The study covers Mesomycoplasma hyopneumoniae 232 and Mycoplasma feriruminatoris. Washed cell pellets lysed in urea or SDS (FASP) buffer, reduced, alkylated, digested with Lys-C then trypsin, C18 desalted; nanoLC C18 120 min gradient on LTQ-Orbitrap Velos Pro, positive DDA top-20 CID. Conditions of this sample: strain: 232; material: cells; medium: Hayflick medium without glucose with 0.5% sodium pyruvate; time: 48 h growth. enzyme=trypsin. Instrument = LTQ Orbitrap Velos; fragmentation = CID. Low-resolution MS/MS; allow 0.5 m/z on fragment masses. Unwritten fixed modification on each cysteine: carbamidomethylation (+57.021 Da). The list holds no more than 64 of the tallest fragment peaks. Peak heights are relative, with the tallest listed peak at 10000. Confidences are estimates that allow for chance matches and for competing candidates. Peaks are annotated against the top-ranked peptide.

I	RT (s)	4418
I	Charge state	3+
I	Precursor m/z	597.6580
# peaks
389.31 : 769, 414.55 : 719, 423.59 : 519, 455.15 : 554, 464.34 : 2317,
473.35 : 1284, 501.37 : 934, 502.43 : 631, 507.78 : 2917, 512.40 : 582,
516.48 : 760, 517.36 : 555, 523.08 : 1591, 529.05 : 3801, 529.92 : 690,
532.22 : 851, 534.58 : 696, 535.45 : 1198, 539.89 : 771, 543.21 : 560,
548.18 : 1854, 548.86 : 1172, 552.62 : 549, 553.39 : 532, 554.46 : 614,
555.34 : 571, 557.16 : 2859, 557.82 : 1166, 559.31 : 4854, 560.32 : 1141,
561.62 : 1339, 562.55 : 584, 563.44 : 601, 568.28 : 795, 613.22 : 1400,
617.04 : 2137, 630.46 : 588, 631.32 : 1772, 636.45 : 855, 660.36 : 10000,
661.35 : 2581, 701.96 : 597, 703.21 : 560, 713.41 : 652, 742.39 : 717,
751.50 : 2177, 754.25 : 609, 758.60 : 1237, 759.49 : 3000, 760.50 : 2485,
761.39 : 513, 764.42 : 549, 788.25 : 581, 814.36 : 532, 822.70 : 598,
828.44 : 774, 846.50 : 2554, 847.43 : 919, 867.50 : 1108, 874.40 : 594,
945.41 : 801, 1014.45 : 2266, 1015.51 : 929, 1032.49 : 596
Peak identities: 389.31 y3; 559.31 y5; 660.36 y6; 759.49 y7; 846.50 y8; 516.48 y10²⁺; 630.46 y12²⁺; 532.22 b5; 631.32 b6; 874.40 b8; 945.41 b9; 473.35 b9²⁺; 1032.49 b10; 617.04 b12²⁺; 701.96 b14²⁺; 758.60 b15²⁺; 828.44 y8-H2O; 751.50 y14-H2O²⁺; 464.34 b9-H2O²⁺; 636.45 b13-H2O²⁺; 1014.45 b10-H2O or y10-NH3; 560.32 y5 iso1; 661.35 y6 iso1; 847.43 y8 iso1
Sequence: IGTPYVENASVTGIIEK (confident)
PTMs: none
Elemental formula: C80H131N19O27
Calculated mass: 1789.9462 Da
Mass error: +3.3 ppm
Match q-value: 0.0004
Taxon: Mesomycoplasma hyopneumoniae
Stretches of unproven order: I1-Y5, G13-I14, E16-K17